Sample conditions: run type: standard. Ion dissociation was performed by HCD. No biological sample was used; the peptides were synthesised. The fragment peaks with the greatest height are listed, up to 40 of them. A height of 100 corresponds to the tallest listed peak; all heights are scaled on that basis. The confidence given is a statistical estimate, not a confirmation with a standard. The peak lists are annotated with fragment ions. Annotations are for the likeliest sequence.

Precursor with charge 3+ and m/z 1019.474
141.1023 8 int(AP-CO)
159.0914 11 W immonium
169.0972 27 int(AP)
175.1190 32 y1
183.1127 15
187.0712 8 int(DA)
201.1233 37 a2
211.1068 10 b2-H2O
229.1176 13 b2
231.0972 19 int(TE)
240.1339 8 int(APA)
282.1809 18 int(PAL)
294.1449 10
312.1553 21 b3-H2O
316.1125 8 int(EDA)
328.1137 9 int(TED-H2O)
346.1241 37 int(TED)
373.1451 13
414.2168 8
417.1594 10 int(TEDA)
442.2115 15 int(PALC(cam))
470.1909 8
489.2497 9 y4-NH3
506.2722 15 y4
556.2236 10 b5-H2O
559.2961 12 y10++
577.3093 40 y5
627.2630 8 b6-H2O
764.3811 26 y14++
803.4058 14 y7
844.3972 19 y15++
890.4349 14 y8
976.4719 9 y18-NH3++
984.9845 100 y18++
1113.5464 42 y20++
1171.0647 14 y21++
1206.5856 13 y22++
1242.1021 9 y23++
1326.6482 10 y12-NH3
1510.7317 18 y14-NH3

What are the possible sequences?
EVTEDAADWAPALC(cam)PSPEARSPEAPAYR (0.99)

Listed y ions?
y1, y4, y5, y7, y8, y10, y14, y15, y18, y20, y21, y22 and y23.